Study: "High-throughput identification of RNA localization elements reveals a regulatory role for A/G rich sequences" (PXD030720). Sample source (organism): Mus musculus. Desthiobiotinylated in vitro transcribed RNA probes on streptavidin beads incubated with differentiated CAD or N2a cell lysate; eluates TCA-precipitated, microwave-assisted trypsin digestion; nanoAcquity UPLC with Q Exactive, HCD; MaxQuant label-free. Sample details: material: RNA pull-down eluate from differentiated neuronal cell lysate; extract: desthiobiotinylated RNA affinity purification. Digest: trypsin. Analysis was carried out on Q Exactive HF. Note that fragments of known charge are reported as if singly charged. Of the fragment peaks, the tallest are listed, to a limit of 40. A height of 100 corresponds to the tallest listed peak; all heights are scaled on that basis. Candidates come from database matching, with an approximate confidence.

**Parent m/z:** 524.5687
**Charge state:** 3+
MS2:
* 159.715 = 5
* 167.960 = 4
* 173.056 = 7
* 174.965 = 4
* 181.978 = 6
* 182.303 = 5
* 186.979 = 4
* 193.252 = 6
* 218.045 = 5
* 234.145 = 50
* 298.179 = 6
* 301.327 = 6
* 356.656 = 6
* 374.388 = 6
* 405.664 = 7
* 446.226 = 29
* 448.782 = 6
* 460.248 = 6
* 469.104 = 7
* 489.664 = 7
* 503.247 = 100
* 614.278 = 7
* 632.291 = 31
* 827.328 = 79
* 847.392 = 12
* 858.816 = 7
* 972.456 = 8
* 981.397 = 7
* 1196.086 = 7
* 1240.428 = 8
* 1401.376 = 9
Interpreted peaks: y2 +SK (234.15), y4 +PD (446.23), y5 +G (503.25), y6 +E (632.29), b2 +DG (173.06), b8^2 (356.66), b9 +D (827.33), y6-H2O (614.28)
Peptide call: DGGGRGPDDLEGPDSK (high, 90%)
Modified residues: none | Monoisotopic mass: 1570.6859 Da | Precursor error: -1.1 ppm | Matched intensity: 67% | Neutral mass: 1570.684 Da | Residues the ladder does not order: D1-G2, G3-D8, P13-D14, S15-K16